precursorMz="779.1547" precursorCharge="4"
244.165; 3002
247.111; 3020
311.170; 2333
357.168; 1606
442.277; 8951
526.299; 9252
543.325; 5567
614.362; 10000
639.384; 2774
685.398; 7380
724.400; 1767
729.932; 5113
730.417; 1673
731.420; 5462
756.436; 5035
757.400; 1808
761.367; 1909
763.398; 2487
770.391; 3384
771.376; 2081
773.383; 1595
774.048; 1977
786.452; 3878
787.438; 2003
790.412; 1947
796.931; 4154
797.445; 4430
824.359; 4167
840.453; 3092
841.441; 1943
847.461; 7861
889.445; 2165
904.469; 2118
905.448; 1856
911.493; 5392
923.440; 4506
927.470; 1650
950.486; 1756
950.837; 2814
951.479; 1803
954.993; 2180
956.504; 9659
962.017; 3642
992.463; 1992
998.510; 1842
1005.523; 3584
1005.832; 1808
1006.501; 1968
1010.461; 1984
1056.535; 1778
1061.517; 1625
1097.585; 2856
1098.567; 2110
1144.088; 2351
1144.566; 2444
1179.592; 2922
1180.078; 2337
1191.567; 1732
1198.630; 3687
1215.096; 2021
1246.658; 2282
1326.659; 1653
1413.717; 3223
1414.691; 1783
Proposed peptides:
1. VM(ox)STQRVANTSTQTMGPR(me)PAAAAAAATPAVR (0.35)
What each peak is:
m/z 247.111: b(2)
m/z 311.170: internal PAAA
m/z 442.277: y(4)
m/z 526.299: y(5)-NH3
m/z 543.325: y(5)
m/z 614.362: y(6)
m/z 685.398: y(7)
m/z 731.420: y(16)(2+)
m/z 756.436: y(8)
m/z 761.367: b(14)(2+)
m/z 796.931: y(17)(2+)
m/z 847.461: y(18)(2+)
m/z 889.445: b(8)
m/z 911.493: y(19)(2+)
m/z 956.504: y(29)(3+)
m/z 962.017: y(20)(2+)
m/z 1005.523: y(21)(2+)
m/z 1179.592: b(23)(2+)
m/z 1191.567: b(11)
m/z 1215.096: b(24)(2+)

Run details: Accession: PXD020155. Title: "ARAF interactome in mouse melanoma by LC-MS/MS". The sample derives from Mus musculus. Recorded for this sample: strain: NRAS-mutated mouse melanoma cells; material: cultured melanoma cells; medium: HAM F-12 with 10% fetal bovine serum; extract: anti-ARAF immunoprecipitation, on-bead tryptic digest. The peptides come from proteins digested with trypsin. The peptide ions were fragmented by HCD; the mass spectrometer was Q Exactive HF-X.